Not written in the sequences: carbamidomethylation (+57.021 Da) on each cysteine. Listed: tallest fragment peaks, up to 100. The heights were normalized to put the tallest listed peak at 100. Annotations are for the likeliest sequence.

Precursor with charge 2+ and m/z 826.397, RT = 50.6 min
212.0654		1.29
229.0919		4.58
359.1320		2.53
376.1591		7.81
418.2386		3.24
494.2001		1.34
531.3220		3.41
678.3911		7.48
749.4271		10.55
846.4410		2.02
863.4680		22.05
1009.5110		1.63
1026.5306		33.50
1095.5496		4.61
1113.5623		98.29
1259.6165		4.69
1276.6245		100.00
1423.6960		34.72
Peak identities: 418.2386 is y4, 531.3220 is y5 +I, 678.3911 is y6 +F, 749.4271 is y7 +A, 863.4680 is y8 +N, 1026.5306 is y9 +Y, 1113.5623 is y10 +S, 1276.6245 is y11 +Y, 1423.6960 is y12 +F, 229.0919 is b2 +NN, 376.1591 is b3 +F, 846.4410 is y8-17, 1009.5110 is y9-17, 1095.5496 is y10-18, 212.0654 is b2-17, 359.1320 is b3-17
Assignment: NNFYSYNAFITAAR [0.99]
Modified residues: none
Formula: C76H106N20O22
Calculated monoisotopic mass: 1650.7791 Da
Share of listed intensity explained: 98%
Cleavages seen: 9 of 13
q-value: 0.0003
Residues the ladder does not order: T11-R14

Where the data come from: The peptides result from digestion with trypsin. MS used: Q Exactive.